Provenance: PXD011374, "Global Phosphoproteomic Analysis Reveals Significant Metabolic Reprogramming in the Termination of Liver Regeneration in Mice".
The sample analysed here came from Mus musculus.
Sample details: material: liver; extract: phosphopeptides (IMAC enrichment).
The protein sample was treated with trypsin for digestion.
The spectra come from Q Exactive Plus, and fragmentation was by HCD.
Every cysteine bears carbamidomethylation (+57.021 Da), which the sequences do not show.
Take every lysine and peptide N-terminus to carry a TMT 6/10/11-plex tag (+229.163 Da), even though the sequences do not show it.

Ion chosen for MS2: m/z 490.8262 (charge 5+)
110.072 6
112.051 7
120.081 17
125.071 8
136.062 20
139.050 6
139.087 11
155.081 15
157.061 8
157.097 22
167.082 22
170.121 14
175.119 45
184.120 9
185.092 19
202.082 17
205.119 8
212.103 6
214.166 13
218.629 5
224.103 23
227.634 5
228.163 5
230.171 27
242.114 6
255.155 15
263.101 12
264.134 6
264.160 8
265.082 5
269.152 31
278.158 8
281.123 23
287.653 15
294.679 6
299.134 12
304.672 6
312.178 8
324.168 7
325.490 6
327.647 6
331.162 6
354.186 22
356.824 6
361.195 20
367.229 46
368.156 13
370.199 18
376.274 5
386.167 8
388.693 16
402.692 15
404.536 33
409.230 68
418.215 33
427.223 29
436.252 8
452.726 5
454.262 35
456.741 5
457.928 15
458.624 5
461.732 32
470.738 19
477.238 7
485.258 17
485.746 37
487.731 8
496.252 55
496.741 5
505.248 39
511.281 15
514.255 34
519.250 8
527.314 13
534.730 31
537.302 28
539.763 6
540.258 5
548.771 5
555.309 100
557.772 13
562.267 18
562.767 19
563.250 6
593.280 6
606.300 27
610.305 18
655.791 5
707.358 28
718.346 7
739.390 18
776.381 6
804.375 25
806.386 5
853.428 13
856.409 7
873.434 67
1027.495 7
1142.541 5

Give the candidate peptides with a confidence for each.
#1 HSTPSNSSNPSGPPS(ph)PNSPHR - 0.99

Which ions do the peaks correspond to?
110.072	imm H
155.081	internal GP
157.097	internal PS-CO
167.082	internal PS-H2O
175.119	y1
184.120	b1^2
185.092	internal PS
202.082	internal SN
205.119	y3^2
212.103	internal NP
218.629	b2-H2O^2
224.103	internal PSG-H2O
227.634	b2^2
230.171	cleaved tag
242.114	internal PSG
269.152	b3-H2O^2
278.158	b3^2
281.123	internal PSN-H2O
299.134	internal PSN
312.178	y2
354.186	y6^2
356.824	y9^3
361.195	b5-H2O^2
367.229	b1
370.199	b5^2
386.167	internal PSNS
388.693	y7-H3PO4^2
409.230	y3
418.215	b6-H2O^2
427.223	b6^2
436.252	b2-H2O
454.262	b2
461.732	b7-H2O^2
470.738	b7^2
485.746	y9-H3PO4^2
505.248	b8-H2O^2
514.255	b8^2
527.314	a3
534.730	y9^2
537.302	b3-H2O
555.309	b3
557.772	y11-H3PO4^2
562.267	b9-H2O^2
562.767	b9-NH3^2
563.250	y10^2
593.280	y5-NH3
606.300	y12-H3PO4^2
610.305	y5
707.358	y6
739.390	b5
776.381	y7-H3PO4
853.428	b6
873.434	y8-H3PO4
1027.495	b8